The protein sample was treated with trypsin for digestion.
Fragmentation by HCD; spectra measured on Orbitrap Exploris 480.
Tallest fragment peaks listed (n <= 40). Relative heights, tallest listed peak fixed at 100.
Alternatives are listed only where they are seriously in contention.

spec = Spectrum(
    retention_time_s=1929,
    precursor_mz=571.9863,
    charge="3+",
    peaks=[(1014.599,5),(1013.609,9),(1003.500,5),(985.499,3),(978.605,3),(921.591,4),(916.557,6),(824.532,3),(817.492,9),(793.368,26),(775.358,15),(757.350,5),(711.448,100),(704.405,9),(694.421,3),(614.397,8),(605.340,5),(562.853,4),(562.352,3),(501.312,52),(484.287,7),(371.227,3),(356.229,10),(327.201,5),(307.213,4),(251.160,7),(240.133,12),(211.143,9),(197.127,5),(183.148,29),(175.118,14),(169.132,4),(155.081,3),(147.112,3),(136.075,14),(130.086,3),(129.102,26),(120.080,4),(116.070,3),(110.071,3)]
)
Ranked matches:
- EKIDYSGPIPLPTKR (prob. 99%)
Modifications: none
Mass error: -5.3 ppm
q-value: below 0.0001
Neutral mass: 1712.937 Da
Order taken from the database: E1-I3, D4-S6, P12-K14
Peak annotations: imm Y = 136.08, GP internal = 155.08, y1+ = 175.12, PI-CO internal = 183.15, PI internal = 211.14, b2-H2O+ = 240.13, y4++ = 251.16, PTK internal = 327.20, y6++ = 356.23, b3+ = 371.23, y4-NH3+ = 484.29, y4+ = 501.31, y5+ = 614.40, y6-NH3+ = 694.42, y6+ = 711.45, b7-H2O+ = 775.36, b7+ = 793.37, y7+ = 824.53, y8+ = 921.59, y9+ = 978.61, b9-H2O+ = 985.50, b9+ = 1003.50